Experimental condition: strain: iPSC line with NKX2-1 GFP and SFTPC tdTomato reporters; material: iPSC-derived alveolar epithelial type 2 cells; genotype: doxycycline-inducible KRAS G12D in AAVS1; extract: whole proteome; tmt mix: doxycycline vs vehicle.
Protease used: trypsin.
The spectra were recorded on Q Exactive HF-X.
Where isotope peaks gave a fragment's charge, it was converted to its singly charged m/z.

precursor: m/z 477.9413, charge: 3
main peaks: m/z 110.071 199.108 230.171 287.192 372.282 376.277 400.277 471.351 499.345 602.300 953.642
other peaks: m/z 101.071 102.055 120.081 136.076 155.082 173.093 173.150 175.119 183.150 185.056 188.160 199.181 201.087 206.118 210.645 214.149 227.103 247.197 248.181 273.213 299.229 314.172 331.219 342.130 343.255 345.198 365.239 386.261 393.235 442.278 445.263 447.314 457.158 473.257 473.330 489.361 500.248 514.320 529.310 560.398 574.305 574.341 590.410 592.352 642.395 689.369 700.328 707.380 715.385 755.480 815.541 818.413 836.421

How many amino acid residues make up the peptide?
The peptide is 9 residues long.

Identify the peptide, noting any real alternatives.
(+229.16)-GLVPEDDTK(+229.16)
Estimated probability: 99%

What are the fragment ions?
y1+ at 376.277, y3+ at 592.352, y4+ at 707.380, y5+ at 836.421, b1+ at 287.192, b2+ at 400.277, b3+ at 499.345, y3-H2O+ at 574.341, y4-H2O+ at 689.369, y5-H2O+ at 818.413, a2+ at 372.282, a3+ at 471.351, int. PE-CO at 199.108, int. PE at 227.103, int. PED at 342.130, int. PEDD at 457.158, immonium E at 102.055, intact tag at 230.171

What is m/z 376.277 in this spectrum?
m/z 376.277 is labelled y1+, which refers to the last residue (K), charge 1+.

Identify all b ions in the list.
b1, b2 and b3.

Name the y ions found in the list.
y1, y3, y4 and y5.